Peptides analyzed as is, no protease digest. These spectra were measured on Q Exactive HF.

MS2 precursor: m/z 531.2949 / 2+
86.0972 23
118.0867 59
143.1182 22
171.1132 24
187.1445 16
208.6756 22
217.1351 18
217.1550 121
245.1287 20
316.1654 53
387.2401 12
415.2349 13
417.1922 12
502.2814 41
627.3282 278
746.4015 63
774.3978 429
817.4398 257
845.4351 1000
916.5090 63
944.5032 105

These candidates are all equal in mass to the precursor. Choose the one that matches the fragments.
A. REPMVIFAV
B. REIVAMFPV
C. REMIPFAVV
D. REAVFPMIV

The answer is C, REMIPFAVV. The b and y ion matches total 2 for A, 2 for B, 7 for C and 2 for D.

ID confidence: confident, 99%
Peak labels: b7 at 845.44, b6 at 774.40, b5 at 627.33, a7 at 817.44, y2 at 217.16, b8 at 944.50, a6 at 746.40, a8 at 916.51, y1 at 118.09, int PFA at 316.17, int AV at 171.11, imm(L/I) at 86.10, int AV-CO at 143.12, int PF at 245.13, int PF-CO at 217.14, int PFAV at 415.23, b3 at 417.19